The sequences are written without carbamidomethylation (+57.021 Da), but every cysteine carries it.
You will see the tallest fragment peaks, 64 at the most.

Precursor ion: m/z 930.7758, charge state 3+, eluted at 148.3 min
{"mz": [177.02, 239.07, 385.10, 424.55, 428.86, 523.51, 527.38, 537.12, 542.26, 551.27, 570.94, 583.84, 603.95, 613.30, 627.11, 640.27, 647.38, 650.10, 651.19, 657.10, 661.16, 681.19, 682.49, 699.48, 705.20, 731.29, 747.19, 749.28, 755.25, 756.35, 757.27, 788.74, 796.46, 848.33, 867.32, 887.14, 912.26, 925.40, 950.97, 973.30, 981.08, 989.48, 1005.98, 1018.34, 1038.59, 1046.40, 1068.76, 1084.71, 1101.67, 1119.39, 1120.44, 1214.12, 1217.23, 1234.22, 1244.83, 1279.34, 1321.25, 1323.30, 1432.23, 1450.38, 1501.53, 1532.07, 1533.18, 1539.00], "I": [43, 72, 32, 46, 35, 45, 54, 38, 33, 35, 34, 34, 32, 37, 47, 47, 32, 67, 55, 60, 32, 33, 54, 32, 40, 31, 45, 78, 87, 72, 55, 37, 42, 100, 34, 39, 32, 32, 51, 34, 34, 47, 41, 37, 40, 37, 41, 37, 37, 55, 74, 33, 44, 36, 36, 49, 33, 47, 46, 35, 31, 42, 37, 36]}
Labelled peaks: y4 537.12 | y5 650.10 | y6 749.28 | y7 848.33 | y13 1501.53 | y18++ 1018.34 | b5 640.27 | b6 755.25 | b9 1046.40 | b13++ or y6-H2O 731.29
Matches:
#1 RQEIIDSM(+15.99)GENNGFTSM(+15.99)VVLCTTR (confident, 99%)
Mods: oxidation on M8 and oxidation on M17; Formula: C113H188N34O42S3; Calculated monoisotopic mass: 2789.2783 Da; Precursor error: +9.8 ppm; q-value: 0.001; Observed mass: 2789.306 Da

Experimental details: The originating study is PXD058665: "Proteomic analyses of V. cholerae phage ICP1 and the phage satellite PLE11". The study's record names Vibrio cholerae O1 biovar El Tor str. N16961 and Vibrio phage ICP1_2006_E. Conditions of this sample: strain: ICP1_2006_Dha_E deltaCRISPR deltacas2-3; material: purified ICP1 virions; genotype: PLE-negative host; treatment: infection with ICP1_2006_Dha_E deltaCRISPR deltacas2-3 at MOI 2.5. The sample was digested using trypsin. Instrument: Orbitrap Fusion Lumos (fragmentation by HCD). Expect fragment mass errors of up to 0.5 m/z.